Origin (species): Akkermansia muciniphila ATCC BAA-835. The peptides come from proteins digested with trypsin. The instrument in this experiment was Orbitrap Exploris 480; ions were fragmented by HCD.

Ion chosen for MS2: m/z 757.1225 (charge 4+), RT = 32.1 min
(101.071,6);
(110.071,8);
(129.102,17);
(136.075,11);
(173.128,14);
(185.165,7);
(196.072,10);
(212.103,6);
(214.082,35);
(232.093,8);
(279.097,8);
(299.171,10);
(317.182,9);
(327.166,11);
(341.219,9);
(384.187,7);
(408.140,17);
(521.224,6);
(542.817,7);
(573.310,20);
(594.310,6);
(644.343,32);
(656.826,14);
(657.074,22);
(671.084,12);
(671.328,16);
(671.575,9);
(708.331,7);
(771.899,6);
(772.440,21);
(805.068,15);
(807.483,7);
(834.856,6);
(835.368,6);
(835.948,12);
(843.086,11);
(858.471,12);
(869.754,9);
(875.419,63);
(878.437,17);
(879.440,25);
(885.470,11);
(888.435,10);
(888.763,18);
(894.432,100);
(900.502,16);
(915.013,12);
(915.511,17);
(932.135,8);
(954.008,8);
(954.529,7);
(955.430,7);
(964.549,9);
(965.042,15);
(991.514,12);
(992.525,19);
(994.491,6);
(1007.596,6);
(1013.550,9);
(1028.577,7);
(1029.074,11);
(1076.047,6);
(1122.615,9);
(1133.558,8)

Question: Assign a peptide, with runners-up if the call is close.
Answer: {"GSSLGPNFDEDHVKEAEEALQKAGINNR": "99%"}

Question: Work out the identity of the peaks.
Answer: 101.07 Q immonium, 110.07 H immonium, 212.10 int PN, 214.08 b3-H2O, 232.09 b3, 327.17 b4-H2O, 384.19 b5-H2O, 542.82 y10++, 573.31 y5, 644.34 y6, 771.90 y14++, 772.44 y7, 805.07 y21+++, 835.95 y15++, 843.09 y22+++, 875.42 y23+++, 885.47 y16++, 894.43 y24+++, 900.50 y8, 932.14 y25+++, 954.01 y17++, 1076.05 y19++, 1133.56 y20++
Probable second peptide in the scan: YDEILGLDGTPYR, 2+, precursor 756.37. Ions: 279.10 b2, 408.14 b3, 521.22 b4, 708.33 y6, 878.44 y8